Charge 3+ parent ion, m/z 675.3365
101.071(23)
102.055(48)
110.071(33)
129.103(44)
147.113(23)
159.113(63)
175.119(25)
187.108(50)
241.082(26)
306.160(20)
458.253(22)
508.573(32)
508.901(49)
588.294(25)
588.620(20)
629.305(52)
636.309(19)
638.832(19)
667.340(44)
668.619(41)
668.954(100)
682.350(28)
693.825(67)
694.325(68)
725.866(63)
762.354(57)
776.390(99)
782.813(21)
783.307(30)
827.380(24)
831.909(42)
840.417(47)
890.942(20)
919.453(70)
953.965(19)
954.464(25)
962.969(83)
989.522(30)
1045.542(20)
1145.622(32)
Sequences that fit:
#1 VSGTQTSSMGVEQDKGVSVK | secure
Mods: none
Elemental formula: C82H142N24O33S
Precursor mass error: -0.7 ppm
Intensity explained: 51%
Bonds covered: 11 of 19
Order not shown by the fragments: G10-V11, E12-V19
Ions assigned:
101.071(23) = imm. Q
102.055(48) = imm. E
110.071(33) = unassigned
129.103(44) = y(1)-H2O
147.113(23) = y(1)
159.113(63) = a(2)
175.119(25) = unassigned
187.108(50) = b(2)
241.082(26) = unassigned
306.160(20) = unassigned
458.253(22) = unassigned
508.573(32) = unassigned
508.901(49) = unassigned
588.294(25) = unassigned
588.620(20) = unassigned
629.305(52) = unassigned
636.309(19) = unassigned
638.832(19) = y(12)++
667.340(44) = unassigned
668.619(41) = unassigned
668.954(100) = unassigned
682.350(28) = y(13)++
693.825(67) = unassigned
694.325(68) = unassigned
725.866(63) = y(14)++
762.354(57) = unassigned
776.390(99) = y(15)++
782.813(21) = unassigned
783.307(30) = unassigned
827.380(24) = unassigned
831.909(42) = y(16)-NH3++
840.417(47) = y(16)++
890.942(20) = y(17)++
919.453(70) = y(18)++
953.965(19) = y(19)-H2O++
954.464(25) = y(19)-NH3++
962.969(83) = y(19)++
989.522(30) = y(9)
1045.542(20) = unassigned
1145.622(32) = y(11)

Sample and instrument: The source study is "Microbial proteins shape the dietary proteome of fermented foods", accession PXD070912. Experimental condition: material: tempeh; extract: SDS lysate, S-Trap tryptic peptides. Digestion: trypsin. Acquisition: HCD on Orbitrap Exploris 480.